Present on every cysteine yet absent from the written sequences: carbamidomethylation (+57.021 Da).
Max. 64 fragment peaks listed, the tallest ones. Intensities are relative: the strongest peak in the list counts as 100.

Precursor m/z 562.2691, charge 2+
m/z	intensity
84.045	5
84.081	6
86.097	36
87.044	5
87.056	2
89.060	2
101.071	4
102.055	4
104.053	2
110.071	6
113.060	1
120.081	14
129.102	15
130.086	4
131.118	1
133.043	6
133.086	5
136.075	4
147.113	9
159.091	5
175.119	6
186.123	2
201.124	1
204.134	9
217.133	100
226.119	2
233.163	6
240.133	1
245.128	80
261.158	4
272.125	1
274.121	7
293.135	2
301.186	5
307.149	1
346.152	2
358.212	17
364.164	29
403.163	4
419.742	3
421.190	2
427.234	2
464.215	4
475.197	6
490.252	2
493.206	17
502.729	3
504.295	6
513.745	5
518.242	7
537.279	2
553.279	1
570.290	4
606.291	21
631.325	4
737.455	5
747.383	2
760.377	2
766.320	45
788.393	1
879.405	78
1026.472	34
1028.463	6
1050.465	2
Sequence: PFLCIECGK (near certain, 99%)
Modifications: only the fixed ones | Calculated mass: 1122.5202 Da | Cleavages seen: 8 of 8 | Taxon: Homo sapiens | Neutral mass: 1122.524 Da | Residues whose order the peaks leave open: none
Fragment annotation: y1 147.113, y2 204.134, y3 364.164, y4 493.206, y5 606.291, y6 766.320, y7 879.405, y8 1026.472, y8²⁺ 513.745, b2 245.128, b3 358.212, b4 518.242, b5 631.325, y1-H2O 129.102, y1-NH3 130.086, y2-H2O 186.123, y3-H2O 346.152, y4-H2O 475.197, a2 217.133, int FL-CO 233.163, int FL 261.158, int LC 274.121, int CIE 403.163, int FLC 421.190, immonium E-H2O 84.045, immonium K-NH3 84.081, immonium L/I 86.097, immonium E 102.055, immonium F 120.081, immonium C(cam) 133.043

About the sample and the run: Source species: Homo sapiens. The sample: strain: U2OS; treatment: hydroxyurea; time: 2 h; extract: His10-SUMO-2 conjugate purification (denaturing). Enzyme used for proteolysis: trypsin. Ions fragmented via HCD.